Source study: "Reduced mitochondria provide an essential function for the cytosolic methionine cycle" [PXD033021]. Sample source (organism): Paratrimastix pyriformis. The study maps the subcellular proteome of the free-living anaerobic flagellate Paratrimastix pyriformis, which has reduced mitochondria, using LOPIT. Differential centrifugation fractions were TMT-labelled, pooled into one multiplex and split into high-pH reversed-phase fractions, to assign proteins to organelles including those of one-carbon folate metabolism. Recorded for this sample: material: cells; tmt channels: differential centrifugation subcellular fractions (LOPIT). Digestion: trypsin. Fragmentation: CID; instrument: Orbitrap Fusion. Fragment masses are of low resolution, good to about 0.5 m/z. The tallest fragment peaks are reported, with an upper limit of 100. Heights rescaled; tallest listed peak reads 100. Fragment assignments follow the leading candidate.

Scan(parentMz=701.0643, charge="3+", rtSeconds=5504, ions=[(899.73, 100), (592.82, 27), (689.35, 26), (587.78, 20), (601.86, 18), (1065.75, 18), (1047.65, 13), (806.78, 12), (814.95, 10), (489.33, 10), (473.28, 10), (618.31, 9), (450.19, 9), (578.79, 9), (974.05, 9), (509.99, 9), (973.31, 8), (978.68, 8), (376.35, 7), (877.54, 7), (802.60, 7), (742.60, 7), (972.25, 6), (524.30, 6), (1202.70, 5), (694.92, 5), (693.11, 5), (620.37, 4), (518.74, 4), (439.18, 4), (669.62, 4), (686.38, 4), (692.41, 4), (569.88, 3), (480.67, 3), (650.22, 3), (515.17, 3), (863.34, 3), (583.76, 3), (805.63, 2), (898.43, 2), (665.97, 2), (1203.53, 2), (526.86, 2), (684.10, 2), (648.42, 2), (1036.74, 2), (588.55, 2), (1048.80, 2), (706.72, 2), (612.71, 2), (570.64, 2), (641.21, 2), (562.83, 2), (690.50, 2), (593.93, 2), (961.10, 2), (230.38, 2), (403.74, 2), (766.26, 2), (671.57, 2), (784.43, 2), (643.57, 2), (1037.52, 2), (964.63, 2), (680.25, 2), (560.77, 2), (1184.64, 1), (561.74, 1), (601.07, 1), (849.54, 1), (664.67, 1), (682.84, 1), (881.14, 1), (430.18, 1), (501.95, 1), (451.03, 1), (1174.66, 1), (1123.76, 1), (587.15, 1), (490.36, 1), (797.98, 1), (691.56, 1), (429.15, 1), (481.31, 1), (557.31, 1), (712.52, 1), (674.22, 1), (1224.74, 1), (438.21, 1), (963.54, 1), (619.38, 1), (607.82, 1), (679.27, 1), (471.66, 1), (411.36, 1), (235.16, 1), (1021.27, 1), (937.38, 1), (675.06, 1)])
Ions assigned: 899.73 y6 | 592.82 b8-H2O++ | 689.35 y4 | 601.86 b8++ | 1065.75 b7 | 1047.65 b7-H2O | 814.95 y12++ | 489.33 y2 | 473.28 b2 | 618.31 y3 | 509.99 y7-H2O++ | 978.68 b6 | 376.35 y1 | 877.54 b5 | 802.60 y5 | 742.60 b11++ | 1202.70 b8 | 620.37 b3 | 1203.53 b8 isotope | 648.42 y10++ | 1036.74 y7 | 1048.80 b7-H2O isotope | 690.50 y4 isotope | 490.36 y2 isotope | 619.38 y3 isotope
Possible peptides:
1. K(tmt)DFWATSHPIAELK(tmt) (50%)
2. (tmt)-KDFWATSHPIAELK(tmt) (45%)
Protein: 40S ribosomal protein S10 (PAPYR_6032, A0ABQ8UG20)
Organism: Paratrimastix pyriformis
Neutral mass: 2100.171 Da